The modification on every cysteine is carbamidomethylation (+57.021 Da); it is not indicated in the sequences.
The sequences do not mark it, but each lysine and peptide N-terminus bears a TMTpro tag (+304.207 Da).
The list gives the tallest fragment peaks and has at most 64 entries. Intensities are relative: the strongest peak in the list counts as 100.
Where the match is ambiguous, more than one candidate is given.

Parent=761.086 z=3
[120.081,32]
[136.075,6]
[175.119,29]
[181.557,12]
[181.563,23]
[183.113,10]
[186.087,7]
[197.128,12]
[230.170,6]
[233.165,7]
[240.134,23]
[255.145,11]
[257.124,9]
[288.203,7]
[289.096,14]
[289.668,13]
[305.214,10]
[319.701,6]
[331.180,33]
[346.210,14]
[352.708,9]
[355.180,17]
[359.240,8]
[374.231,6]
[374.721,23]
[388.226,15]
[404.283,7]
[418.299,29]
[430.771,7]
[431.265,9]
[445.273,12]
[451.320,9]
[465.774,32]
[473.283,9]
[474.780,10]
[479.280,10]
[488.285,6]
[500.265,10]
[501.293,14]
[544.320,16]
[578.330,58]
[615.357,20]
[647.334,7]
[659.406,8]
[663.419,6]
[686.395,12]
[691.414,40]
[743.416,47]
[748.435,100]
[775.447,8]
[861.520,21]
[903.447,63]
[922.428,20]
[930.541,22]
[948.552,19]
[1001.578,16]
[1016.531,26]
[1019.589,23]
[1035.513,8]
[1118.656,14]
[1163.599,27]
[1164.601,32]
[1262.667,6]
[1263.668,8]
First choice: LCLGLSAVFLCGAAANAIR 0.99
Modifications: only the fixed ones; Elemental formula: C94[13C]7H170N26[15N]2O27S2; Calculated monoisotopic mass: 2280.2407 Da; Explained intensity: 64%; Bonds covered: 18 of 18; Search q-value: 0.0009; Source protein: ATP-binding cassette sub-family B member 10, mitochondrial (ABCB10, Q9NRK6)
Ions assigned: 120.081: Imm-F, 175.119: y1, 186.087: internal AN, 257.124: internal AAN, 288.203: y2, 289.096: internal CGA, 305.214: cleaved tag, 359.240: y3, 418.299: b1, 431.265: internal AVFL, 473.283: y4, 544.320: y5, 578.330: b2, 615.357: y6, 663.419: a3, 686.395: y7, 691.414: b3, 743.416: y8, 748.435: b4, 861.520: b5, 903.447: y9, 930.541: b6-H2O, 948.552: b6, 1001.578: b7-H2O, 1016.531: y10, 1019.589: b7, 1118.656: b8, 1163.599: y11, 1164.601: y11 isotope, 1262.667: y12, 1263.668: y12 isotope

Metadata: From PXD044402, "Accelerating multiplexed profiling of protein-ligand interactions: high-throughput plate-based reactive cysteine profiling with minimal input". The material is from Homo sapiens. Sample conditions: strain: HEK293T; material: cell lysate; extract: DBIA-labelled cysteine peptides, streptavidin enrichment. Proteolysis: trypsin. For these measurements the instrument was Orbitrap Eclipse and fragmentation was done by HCD.